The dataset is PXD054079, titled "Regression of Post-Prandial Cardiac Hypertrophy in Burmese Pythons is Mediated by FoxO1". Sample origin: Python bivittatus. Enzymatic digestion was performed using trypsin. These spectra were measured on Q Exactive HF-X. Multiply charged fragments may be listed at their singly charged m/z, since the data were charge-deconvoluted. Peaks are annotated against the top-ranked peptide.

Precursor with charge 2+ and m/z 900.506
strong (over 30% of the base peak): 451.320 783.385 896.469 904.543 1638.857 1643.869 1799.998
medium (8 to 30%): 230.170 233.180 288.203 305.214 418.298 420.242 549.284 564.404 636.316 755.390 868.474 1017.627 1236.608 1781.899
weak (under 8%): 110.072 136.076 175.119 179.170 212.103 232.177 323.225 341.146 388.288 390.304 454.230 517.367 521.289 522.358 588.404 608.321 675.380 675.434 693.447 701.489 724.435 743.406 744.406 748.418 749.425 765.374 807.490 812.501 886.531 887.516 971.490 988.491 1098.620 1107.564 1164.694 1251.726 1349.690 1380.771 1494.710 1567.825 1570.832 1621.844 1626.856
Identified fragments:
  451.320 y1 +K(tmtpro)
  564.404 y2 +L
  693.447 y3 +E
  807.490 y4 +N
  904.543 y5 +P
  1017.627 y6 +L
  1164.694 y7 +F
  1251.726 y8 +S
  1380.771 y9 +E
  420.242 b1 +(tmtpro)-D
  549.284 b2 +E
  636.316 b3 +S
  783.385 b4 +F
  896.469 b5 +L
  1107.564 b7 +PN
  1236.608 b8 +E
  1349.690 b9 +L
  675.434 y3-H2O
  886.531 y5-H2O
  887.516 y5-NH3
  765.374 b4-H2O
  521.289 a2
  608.321 a3
  755.390 a4
  868.474 a5
  1799.998 p
  212.103 int(PN)
  341.146 int(PNE)
  454.230 int(LPNE)
  305.214 cleaved tag
Interpretation: (tmtpro)-DESFLPNELK(tmtpro) (confidence 99%)
Mods: a TMTpro tag on the N-terminus and a TMTpro tag on K10; Intensity explained: 69%; Bonds covered: 9 of 9; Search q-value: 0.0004; Source protein: Methionine--tRNA ligase, cytoplasmic (MARS, A0A9F2PLK3); Position in protein: 207-216; Order not fixed by the main ion series: none